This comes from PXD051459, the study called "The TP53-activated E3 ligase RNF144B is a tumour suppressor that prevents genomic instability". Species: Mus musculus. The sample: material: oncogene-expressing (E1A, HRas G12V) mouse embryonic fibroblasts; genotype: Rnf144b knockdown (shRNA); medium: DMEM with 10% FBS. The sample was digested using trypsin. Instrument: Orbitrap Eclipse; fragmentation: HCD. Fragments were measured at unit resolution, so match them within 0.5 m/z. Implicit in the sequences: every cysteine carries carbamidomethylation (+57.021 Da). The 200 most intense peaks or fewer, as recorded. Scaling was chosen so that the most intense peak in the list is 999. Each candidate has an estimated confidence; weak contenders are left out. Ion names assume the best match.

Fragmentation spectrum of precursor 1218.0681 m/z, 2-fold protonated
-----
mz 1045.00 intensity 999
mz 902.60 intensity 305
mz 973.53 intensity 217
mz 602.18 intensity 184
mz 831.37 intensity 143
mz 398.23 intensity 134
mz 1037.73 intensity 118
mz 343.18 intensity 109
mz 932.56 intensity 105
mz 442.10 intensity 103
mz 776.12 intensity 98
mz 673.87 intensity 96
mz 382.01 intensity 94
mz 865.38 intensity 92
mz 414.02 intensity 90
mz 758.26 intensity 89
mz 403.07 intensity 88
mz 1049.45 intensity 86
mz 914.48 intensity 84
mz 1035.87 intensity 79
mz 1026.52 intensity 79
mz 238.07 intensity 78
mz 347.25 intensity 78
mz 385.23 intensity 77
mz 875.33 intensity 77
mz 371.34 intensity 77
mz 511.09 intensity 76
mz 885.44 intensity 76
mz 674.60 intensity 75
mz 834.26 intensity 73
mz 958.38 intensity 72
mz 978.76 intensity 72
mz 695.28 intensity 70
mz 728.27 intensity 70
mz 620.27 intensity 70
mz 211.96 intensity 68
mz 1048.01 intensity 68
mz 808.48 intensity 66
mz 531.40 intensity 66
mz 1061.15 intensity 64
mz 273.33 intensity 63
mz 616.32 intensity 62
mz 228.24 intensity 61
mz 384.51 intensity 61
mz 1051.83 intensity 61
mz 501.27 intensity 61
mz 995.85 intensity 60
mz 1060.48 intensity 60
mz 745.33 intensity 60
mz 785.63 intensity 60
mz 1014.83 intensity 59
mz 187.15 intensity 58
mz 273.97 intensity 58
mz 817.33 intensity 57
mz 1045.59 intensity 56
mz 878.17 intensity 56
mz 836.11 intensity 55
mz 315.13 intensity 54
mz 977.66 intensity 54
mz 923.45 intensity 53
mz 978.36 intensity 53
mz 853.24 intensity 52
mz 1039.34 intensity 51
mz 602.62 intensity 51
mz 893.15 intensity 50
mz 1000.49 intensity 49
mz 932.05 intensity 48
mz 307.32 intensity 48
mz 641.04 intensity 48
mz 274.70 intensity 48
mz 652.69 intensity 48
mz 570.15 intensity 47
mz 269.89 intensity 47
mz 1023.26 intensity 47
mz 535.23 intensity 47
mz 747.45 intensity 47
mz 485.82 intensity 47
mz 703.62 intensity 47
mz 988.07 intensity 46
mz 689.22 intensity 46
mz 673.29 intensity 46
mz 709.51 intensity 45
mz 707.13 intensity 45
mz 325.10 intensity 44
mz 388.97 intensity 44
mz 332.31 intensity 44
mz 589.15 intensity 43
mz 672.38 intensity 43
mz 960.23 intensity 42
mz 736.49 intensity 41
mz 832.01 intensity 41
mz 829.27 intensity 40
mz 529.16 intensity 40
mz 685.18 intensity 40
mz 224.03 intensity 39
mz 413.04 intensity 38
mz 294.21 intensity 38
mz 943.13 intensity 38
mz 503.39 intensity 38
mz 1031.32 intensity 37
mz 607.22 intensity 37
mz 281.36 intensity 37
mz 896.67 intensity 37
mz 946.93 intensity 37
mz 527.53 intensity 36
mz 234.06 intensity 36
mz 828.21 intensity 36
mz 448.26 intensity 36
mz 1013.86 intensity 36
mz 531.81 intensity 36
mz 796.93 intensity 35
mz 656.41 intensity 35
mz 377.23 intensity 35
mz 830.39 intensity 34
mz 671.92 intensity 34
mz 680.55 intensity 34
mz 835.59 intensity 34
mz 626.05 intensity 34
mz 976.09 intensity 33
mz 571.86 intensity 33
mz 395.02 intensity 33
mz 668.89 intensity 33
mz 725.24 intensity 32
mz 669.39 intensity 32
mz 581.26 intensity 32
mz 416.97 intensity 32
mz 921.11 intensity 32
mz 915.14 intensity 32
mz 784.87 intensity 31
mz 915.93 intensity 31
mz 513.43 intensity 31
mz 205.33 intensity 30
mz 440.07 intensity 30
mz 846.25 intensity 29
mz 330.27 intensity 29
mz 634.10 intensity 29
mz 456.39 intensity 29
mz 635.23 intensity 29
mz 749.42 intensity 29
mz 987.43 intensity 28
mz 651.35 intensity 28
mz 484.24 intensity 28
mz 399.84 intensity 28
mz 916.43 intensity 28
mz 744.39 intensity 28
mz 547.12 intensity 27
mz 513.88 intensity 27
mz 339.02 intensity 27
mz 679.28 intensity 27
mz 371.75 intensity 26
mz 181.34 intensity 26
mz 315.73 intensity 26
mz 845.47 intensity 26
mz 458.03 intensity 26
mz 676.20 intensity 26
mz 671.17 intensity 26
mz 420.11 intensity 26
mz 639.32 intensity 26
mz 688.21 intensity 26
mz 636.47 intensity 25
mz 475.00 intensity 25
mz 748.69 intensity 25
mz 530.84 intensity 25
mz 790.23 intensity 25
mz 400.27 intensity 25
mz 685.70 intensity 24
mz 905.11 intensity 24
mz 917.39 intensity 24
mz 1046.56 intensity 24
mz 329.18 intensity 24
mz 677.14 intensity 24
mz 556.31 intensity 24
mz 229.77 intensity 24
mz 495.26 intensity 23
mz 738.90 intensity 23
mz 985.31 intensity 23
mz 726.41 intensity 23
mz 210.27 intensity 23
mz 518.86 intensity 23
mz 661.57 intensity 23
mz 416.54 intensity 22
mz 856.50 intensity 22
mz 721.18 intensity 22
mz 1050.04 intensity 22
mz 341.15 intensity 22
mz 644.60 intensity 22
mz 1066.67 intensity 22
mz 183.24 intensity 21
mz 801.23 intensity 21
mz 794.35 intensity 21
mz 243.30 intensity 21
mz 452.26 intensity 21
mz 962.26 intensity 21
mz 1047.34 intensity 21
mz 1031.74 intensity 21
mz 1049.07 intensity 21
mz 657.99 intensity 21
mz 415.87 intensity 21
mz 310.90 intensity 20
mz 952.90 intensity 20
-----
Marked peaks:
y3 +EVR 403.07
y6 +AAQ 673.29
y7 +A 744.39
y8 +S 831.37
y9 +A 902.60
y10 +A 973.53
y11 +S 1060.48
y22++ 1045.00
b2 +SV 187.15
b7 689.22
b11-H2O 1049.45
a9 865.38
b6 or y5 602.18
First choice: SVCPGTSGFSSPNPSAASAAAQEVR
Match probability: 0.99
Modified residues: only the fixed ones
Theoretical neutral mass: 2434.1183 Da
Share of listed intensity explained: 22%
Bonds covered: 10 of 24
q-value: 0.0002
Protein match: Cullin-4B (Cul4b, A2A432)
Observed mass: 2434.122 Da